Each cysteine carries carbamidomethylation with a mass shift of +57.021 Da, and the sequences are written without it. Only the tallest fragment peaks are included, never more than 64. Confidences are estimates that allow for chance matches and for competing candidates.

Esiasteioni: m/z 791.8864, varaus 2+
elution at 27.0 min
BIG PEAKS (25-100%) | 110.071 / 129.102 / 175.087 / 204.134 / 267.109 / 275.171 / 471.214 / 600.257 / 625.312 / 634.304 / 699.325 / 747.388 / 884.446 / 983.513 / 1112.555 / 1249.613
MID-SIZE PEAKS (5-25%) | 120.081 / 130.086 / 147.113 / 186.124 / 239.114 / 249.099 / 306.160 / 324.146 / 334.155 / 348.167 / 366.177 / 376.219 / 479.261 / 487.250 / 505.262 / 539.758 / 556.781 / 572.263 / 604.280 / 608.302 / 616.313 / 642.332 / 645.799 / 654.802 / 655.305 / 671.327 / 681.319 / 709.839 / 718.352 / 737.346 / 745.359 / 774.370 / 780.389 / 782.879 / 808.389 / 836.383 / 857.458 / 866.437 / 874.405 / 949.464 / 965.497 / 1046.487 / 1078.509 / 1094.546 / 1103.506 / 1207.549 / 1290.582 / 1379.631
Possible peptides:
1) FWHEVHIEETAGK, 99%
Elemental formula: C73H103N19O21
Calculated monoisotopic mass: 1581.7576 Da
Precursor mass error: +0.4 ppm
Matched intensity: 90%
Bond coverage: 12 of 12
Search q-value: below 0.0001
Neutral mass: 1581.758 Da
Order taken from the database: none
Annotated peaks: 110.071 -> imm H, 120.081 -> imm F, 129.102 -> y1-H2O, 130.086 -> y1-NH3, 147.113 -> y1, 186.124 -> y2-H2O, 204.134 -> y2, 239.114 -> int(HE-CO), 249.099 -> int(HE-H2O), 267.109 -> int(HE), 275.171 -> y3, 306.160 -> a2, 324.146 -> int(WH), 334.155 -> b2, 348.167 -> int(HEV-H2O), 366.177 -> int(HEV), 376.219 -> y4, 471.214 -> b3, 479.261 -> int(EVHI), 487.250 -> y5-H2O, 505.262 -> y5, 539.758 -> b8²⁺, 556.781 -> y10²⁺, 572.263 -> a4, 600.257 -> b4, 604.280 -> b9²⁺, 625.312 -> y11²⁺, 634.304 -> y6, 645.799 -> b10-H2O²⁺, 654.802 -> b10²⁺, 655.305 -> b10²⁺ iso1, 671.327 -> a5, 681.319 -> b5-H2O, 699.325 -> b5, 718.352 -> y12²⁺, 747.388 -> y7, 782.879 -> precursor-H2O²⁺, 808.389 -> a6, 836.383 -> b6, 866.437 -> y8-H2O, 884.446 -> y8, 949.464 -> b7, 965.497 -> y9-H2O, 983.513 -> y9, 1078.509 -> b8, 1094.546 -> y10-H2O, 1112.555 -> y10, 1207.549 -> b9, 1249.613 -> y11, 1290.582 -> b10-H2O, 1379.631 -> b11

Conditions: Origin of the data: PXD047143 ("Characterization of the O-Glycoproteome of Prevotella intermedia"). The sample under study is from Prevotella intermedia ATCC 25611 = DSM 20706. The sample: strain: ATCC 25611. Protein cleavage by trypsin. Acquisition instrument: Orbitrap Fusion Lumos.